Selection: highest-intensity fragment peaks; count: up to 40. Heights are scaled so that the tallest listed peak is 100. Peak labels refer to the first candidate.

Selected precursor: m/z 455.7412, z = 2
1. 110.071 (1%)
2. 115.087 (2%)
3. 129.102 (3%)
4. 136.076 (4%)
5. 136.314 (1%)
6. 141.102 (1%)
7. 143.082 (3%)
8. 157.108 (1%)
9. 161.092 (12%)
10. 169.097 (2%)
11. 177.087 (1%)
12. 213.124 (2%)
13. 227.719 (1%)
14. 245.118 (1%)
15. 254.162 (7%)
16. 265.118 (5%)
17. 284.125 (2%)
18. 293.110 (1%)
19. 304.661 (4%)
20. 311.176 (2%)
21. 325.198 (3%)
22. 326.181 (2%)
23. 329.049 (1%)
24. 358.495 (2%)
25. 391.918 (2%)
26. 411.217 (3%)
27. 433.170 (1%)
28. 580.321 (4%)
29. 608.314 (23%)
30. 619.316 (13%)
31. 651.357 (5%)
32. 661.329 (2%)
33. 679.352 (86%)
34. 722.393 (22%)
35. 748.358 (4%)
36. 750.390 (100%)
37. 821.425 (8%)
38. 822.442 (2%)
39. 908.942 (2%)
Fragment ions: {"y2 +AA": 161.092, "b2 +RP": 254.162, "b3 +A": 325.198, "b6 +PGE": 608.314, "b6(2+)": 304.661, "b7 +A": 679.352, "b8 +A": 750.390, "b9 +A": 821.425, "b9(2+)": 411.217, "y2-H2O": 143.082, "a6": 580.321, "a7": 651.357, "a8": 722.393, "internal-PA-CO": 141.102, "internal-PA": 169.097, "internal-PGE": 284.125}
Hits:
#1 RPAPGEAAAA (prob. 99%)
Theoretical neutral mass: 909.4668 Da
Precursor mass error: +1.1 ppm
Matched intensity: 83%
Cleavages seen: 6 of 9
Protein match: Taurine up-regulated 1 protein (TUG1, A0A6I8PU40)
Residues: 88-97
Neutral mass: 909.468 Da
Residues whose order the peaks leave open: R1-P2, P4-E6

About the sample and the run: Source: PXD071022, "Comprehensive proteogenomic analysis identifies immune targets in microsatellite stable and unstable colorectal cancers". Species: Homo sapiens. Sample conditions: material: primary tumor tissue (large intestine); clinical group: mucinous adenocarcinoma; extract: HLA class I peptides (W6/32 immunoprecipitation). A protease was not used on the sample before the peptides were measured. The peptides were measured on Orbitrap Ascend.